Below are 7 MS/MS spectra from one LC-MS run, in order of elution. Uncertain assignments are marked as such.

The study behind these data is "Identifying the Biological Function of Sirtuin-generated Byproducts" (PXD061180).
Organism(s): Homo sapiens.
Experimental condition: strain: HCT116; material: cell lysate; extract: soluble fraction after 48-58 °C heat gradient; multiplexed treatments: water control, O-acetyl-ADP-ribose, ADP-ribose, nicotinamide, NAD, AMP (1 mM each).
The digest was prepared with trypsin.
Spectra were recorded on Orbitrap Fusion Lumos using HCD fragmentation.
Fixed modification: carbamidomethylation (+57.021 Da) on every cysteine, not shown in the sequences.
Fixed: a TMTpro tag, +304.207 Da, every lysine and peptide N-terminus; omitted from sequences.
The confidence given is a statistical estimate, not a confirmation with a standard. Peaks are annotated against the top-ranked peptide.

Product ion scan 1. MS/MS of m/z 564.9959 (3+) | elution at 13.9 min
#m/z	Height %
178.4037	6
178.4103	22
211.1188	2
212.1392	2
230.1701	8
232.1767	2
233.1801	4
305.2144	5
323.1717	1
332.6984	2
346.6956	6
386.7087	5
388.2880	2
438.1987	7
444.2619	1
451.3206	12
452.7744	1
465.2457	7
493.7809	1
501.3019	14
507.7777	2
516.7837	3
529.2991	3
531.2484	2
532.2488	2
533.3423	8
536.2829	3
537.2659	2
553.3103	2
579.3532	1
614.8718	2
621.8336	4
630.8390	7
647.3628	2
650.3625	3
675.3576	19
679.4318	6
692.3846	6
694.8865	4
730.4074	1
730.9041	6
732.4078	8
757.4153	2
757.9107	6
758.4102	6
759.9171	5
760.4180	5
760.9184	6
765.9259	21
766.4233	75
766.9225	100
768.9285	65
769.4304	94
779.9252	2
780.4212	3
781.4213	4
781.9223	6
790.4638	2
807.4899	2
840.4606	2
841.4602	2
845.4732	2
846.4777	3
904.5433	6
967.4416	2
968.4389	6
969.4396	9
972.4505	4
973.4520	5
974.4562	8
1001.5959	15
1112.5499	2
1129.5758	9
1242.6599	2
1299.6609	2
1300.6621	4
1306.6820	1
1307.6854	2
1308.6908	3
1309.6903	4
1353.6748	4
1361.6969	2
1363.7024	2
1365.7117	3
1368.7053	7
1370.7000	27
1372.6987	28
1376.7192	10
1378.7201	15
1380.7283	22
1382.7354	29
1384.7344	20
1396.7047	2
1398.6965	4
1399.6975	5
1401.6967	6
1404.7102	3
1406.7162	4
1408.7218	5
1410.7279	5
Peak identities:
451.3206  y1 +K
679.4318  y3 +DL
807.4899  y4 +Q
904.5433  y5 +P
452.7744  y5++
1001.5959  y6 +P
501.3019  y6++
579.3532  y7++ +R
614.8718  y8++ +A
465.2457  b1 +C
536.2829  b2 +A
692.3846  b3 +R
346.6956  b3++
507.7777  b6++ +PPQ
1129.5758  b7 +D
1242.6599  b8 +L
621.8336  b8++
790.4638  y4-NH3
444.2619  y5-NH3++
675.3576  b3-NH3
386.7087  b4-NH3++
1112.5499  b7-NH3
305.2144  cleaved tag
Suggested sequence: CARPPQDLK (strong)
PTMs: only the fixed ones; Share of listed intensity explained: 15%; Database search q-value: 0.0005; Protein's organism: Homo sapiens; Neutral mass: 1691.966 Da

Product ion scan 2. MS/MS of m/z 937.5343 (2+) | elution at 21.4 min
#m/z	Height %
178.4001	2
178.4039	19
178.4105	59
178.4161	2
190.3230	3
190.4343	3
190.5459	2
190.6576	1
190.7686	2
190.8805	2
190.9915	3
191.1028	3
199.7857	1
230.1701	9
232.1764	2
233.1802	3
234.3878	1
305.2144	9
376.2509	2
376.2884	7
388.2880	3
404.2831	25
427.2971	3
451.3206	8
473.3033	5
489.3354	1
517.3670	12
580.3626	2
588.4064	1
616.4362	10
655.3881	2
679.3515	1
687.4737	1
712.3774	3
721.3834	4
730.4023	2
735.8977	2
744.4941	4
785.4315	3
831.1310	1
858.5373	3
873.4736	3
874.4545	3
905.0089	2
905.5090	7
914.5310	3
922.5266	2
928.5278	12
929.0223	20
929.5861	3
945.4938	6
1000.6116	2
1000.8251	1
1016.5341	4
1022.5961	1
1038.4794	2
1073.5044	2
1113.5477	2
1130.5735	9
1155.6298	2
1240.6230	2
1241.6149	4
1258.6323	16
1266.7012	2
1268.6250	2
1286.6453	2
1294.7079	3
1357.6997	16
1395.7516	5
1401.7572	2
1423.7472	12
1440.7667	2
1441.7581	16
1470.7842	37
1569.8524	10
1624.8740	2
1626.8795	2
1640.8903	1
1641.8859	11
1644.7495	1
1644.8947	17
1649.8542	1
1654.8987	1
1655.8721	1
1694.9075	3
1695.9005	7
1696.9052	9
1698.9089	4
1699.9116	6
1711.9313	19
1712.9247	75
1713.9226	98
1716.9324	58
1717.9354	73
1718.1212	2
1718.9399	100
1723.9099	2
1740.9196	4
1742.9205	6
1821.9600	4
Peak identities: no ion series assigned
Suggested sequence: unassigned
Neutral mass: 1873.054 Da

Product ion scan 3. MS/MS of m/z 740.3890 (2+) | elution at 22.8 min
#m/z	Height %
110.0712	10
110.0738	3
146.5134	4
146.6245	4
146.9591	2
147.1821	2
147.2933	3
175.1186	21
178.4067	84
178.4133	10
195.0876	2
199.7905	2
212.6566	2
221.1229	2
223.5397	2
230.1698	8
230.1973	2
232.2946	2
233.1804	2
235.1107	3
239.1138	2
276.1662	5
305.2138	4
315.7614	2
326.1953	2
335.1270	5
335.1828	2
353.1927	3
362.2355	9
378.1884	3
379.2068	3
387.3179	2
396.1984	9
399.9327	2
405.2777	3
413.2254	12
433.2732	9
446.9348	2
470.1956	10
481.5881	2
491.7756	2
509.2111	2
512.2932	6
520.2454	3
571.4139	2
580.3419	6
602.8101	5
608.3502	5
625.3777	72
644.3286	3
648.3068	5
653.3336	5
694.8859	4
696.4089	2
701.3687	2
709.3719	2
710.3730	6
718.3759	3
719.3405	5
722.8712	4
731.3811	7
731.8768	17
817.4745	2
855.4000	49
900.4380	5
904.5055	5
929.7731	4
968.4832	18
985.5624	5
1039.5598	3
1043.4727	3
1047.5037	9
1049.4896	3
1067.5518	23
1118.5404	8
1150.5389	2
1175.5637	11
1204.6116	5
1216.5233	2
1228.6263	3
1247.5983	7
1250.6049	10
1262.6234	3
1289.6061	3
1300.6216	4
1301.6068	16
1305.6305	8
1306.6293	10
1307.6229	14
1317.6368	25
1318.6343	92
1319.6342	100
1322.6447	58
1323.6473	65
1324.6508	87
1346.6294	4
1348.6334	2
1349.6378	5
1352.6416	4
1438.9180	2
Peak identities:
175.1186  y1 +R
276.1662  y2 +T
413.2254  y3 +H
512.2932  y4 +V
625.3777  y5 +L
900.4380  y7 +CD
1047.5037  y8 +F
1118.5404  y9 +A
362.2355  b1 +G
433.2732  b2 +A
580.3419  b3 +F
855.4000  b5 +CD
968.4832  b6 +L
1067.5518  b7 +V
1204.6116  b8 +H
602.8101  b8++
653.3336  b9++ +T
396.1984  y3-NH3
608.3502  y5-NH3
644.3286  b9-H2O++
405.2777  a2
1039.5598  a7
731.3811  precursor-H2O++
731.8768  precursor-NH3++
110.0712  imm(H)
305.2138  cleaved tag
Suggested sequence: GAFCDLVHTR (very strong)
PTMs: only the fixed ones; Share of listed intensity explained: 30%; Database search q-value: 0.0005; Protein's organism: Homo sapiens; Neutral mass: 1478.763 Da

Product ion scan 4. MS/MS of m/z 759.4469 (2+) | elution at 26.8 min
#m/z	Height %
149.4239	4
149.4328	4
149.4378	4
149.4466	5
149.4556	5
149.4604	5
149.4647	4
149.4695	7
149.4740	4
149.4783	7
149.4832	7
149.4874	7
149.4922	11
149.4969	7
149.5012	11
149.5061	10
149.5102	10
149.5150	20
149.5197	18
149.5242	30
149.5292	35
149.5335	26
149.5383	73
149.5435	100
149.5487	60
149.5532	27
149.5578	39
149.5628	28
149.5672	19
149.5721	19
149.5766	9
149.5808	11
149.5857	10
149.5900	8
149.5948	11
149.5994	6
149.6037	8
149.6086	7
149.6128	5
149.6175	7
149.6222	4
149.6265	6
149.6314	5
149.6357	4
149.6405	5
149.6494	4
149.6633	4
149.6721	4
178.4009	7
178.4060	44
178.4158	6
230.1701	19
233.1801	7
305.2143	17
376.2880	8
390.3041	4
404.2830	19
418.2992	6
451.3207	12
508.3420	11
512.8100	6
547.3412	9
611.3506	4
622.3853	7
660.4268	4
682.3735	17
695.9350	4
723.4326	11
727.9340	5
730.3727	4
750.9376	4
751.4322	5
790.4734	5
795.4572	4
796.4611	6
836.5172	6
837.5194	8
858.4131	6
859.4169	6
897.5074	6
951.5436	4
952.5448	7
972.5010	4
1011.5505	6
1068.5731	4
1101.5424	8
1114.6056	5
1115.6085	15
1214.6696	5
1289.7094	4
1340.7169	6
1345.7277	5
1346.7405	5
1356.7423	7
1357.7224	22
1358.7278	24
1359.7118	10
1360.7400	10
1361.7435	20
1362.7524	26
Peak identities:
451.3207  y1 +K
508.3420  y2 +G
622.3853  y3 +N
723.4326  y4 +T
836.5172  y5 +I
951.5436  y6 +D
1114.6056  y7 +Y
404.2830  b1 +V
682.3735  b3 +YD
795.4572  b4 +I
376.2880  a1
750.9376  precursor-NH3++
305.2143  cleaved tag
Suggested sequence: VYDITNGK (strong)
PTMs: only the fixed ones; Share of listed intensity explained: 10%; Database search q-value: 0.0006; Protein's organism: Homo sapiens; Neutral mass: 1516.879 Da

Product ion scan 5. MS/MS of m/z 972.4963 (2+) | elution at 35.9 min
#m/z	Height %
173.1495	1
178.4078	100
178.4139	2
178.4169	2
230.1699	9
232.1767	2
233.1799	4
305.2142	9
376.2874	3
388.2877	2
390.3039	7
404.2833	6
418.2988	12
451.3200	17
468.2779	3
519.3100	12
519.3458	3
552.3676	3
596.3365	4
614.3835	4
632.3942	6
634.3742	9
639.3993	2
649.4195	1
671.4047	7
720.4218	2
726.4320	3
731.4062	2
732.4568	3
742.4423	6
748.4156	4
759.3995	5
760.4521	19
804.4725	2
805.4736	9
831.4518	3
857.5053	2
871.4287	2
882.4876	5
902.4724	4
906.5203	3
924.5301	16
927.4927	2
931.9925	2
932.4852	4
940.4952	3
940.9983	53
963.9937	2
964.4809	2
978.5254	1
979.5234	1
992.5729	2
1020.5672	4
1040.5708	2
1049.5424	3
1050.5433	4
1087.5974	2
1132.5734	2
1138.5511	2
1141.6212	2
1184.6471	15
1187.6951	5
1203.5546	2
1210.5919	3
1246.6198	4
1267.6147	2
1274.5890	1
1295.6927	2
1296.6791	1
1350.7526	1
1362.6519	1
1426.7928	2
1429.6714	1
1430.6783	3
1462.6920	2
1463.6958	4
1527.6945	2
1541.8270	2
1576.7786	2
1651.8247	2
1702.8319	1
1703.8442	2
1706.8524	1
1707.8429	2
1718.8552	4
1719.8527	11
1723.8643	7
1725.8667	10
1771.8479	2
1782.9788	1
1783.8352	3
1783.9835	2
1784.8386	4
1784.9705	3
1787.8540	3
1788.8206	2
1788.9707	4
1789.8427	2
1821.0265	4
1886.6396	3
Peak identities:
451.3200  y1 +K
614.3835  y2 +Y
671.4047  y3 +G
742.4423  y4 +A
902.4724  y5 +C
1049.5424  y6 +F
418.2988  b1 +I
519.3458  b2 +T
634.3742  b3 +D
748.4156  b4 +N
1132.5734  y7-CH4SO
1246.6198  y8-CH4SO
1462.6920  y10-CH4SO
831.4518  b5-CH4SO
978.5254  b6-CH4SO
1138.5511  b7-CH4SO
1429.6714  b10-CH4SO
390.3039  a1
720.4218  a4
940.4952  precursor-CH4SO++
305.2142  cleaved tag
979.5234  b6-CH4SO isotope
1463.6958  y10-CH4SO isotope
Suggested sequence: ITDNM(+15.99)FCAGYK (strong)
PTMs: oxidation on M5; Share of listed intensity explained: 20%; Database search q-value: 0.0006; Neutral mass: 1942.978 Da

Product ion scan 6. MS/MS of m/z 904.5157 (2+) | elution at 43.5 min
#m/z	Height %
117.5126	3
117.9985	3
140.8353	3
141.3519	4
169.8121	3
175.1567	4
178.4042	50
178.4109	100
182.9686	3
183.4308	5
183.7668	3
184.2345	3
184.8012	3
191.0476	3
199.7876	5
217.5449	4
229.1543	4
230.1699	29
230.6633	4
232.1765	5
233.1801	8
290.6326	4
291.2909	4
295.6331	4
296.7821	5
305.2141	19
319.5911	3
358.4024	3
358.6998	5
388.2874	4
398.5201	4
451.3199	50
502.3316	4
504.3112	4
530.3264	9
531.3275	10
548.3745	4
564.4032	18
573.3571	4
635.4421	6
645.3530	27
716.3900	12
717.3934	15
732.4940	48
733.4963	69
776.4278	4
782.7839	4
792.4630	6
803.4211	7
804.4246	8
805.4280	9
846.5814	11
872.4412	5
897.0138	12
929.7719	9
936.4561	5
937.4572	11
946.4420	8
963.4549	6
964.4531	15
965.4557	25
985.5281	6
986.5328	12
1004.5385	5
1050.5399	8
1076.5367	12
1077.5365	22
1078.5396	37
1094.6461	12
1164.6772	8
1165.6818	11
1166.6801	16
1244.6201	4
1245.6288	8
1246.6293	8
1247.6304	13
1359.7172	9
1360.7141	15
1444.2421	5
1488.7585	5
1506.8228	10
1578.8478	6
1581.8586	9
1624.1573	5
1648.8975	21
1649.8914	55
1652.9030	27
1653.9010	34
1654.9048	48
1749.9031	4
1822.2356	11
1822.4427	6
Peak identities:
451.3199  y1 +K
564.4032  y2 +L
635.4421  y3 +A
732.4940  y4 +P
530.3264  b2 +PQ
645.3530  b3 +D
716.3900  b4 +A
803.4211  b5 +S
963.4549  b6 +C
1076.5367  b7 +L
1244.6201  b9 +PA
502.3316  a2
305.2141  cleaved tag
Suggested sequence: PQDASCLPALK (very strong)
PTMs: only the fixed ones; Share of listed intensity explained: 19%; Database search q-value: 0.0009; Protein's organism: Homo sapiens; Neutral mass: 1807.017 Da

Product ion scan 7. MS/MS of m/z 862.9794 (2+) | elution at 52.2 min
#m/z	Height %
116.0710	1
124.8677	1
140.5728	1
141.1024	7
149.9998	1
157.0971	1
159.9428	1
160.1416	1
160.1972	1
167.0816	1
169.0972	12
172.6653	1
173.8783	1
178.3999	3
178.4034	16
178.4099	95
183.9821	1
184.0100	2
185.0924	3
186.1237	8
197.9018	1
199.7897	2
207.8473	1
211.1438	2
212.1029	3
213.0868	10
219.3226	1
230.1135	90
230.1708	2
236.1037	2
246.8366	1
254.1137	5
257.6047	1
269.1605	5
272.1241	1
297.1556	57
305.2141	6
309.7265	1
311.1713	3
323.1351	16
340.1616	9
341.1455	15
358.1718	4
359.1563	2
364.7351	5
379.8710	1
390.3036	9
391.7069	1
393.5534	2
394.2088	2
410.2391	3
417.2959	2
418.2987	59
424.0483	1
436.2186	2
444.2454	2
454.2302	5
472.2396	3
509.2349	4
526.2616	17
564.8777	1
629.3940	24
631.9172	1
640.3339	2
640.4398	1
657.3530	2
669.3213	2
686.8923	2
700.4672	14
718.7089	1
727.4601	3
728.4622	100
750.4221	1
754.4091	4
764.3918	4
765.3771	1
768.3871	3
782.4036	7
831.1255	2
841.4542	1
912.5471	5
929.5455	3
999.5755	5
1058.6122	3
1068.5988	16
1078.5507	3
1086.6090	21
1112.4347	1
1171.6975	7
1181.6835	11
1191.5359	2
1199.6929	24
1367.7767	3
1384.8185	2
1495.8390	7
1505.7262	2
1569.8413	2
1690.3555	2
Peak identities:
230.1135  y2 +PN
358.1718  y3 +Q
526.2616  y5 +PA
418.2987  b1 +L
629.3940  b3 +PN
728.4622  b4 +V
912.5471  b6 +PS
999.5755  b7 +S
1086.6090  b8 +S
1199.6929  b9 +L
1367.7767  b11 +PA
1495.8390  b12 +Q
212.1029  y2-H2O
213.0868  y2-NH3
340.1616  y3-H2O
341.1455  y3-NH3
509.2349  y5-NH3
1078.5507  y11-H2O
1068.5988  b8-H2O
1181.6835  b9-H2O
390.3036  a1
700.4672  a4
1058.6122  a8
1171.6975  a9
141.1024  internal-PA-CO
157.0971  internal-PS-CO
167.0816  internal-PS-H2O
169.0972  internal-PA
185.0924  internal-PS
211.1438  internal-LP
254.1137  internal-PSS-H2O
272.1241  internal-PSS
297.1556  internal-PAQ
311.1713  internal-PNV
359.1563  internal-PSSS
394.2088  internal-PAQP
410.2391  internal-LPAQ
472.2396  internal-PSSSL
305.2141  cleaved tag
Suggested sequence: LPNVPSSSLPAQPN (very strong)
PTMs: only the fixed ones; Share of listed intensity explained: 70%; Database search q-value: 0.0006; Protein's organism: Homo sapiens; Neutral mass: 1723.944 Da